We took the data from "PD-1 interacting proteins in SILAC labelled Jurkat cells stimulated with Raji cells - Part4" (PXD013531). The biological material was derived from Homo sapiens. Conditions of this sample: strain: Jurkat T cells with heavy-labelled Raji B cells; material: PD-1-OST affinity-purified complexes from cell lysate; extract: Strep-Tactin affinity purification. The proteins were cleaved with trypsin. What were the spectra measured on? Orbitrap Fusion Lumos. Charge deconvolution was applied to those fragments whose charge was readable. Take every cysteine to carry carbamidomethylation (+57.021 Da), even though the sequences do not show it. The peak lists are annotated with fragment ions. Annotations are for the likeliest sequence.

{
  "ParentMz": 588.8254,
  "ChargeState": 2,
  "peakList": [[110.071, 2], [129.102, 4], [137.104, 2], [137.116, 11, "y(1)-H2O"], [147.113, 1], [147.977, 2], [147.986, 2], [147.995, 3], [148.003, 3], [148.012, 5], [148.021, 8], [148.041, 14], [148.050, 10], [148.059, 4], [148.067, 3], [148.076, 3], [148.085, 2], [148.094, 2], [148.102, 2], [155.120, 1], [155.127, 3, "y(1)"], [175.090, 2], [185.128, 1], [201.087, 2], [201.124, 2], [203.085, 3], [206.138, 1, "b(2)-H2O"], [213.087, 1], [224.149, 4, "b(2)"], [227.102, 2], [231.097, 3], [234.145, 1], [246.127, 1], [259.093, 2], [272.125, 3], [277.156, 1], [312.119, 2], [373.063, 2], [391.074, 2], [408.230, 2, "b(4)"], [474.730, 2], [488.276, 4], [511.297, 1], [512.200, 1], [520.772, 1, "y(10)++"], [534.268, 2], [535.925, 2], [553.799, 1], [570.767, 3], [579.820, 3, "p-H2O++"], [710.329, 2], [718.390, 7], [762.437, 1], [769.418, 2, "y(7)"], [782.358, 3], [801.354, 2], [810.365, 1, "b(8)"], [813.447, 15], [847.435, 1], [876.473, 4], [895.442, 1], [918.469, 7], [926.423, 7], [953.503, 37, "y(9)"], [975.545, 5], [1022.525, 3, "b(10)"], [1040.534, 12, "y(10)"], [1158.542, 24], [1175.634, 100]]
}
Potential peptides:
1. K(+8)SPSDTEGLVK(+8) - almost certain, 98%
Mass error: -0.5 ppm | Bond coverage: 5 of 10 | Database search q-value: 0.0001 | Protein match: Myelin protein zero-like protein 1 (MPZL1, O95297) | Species: Homo sapiens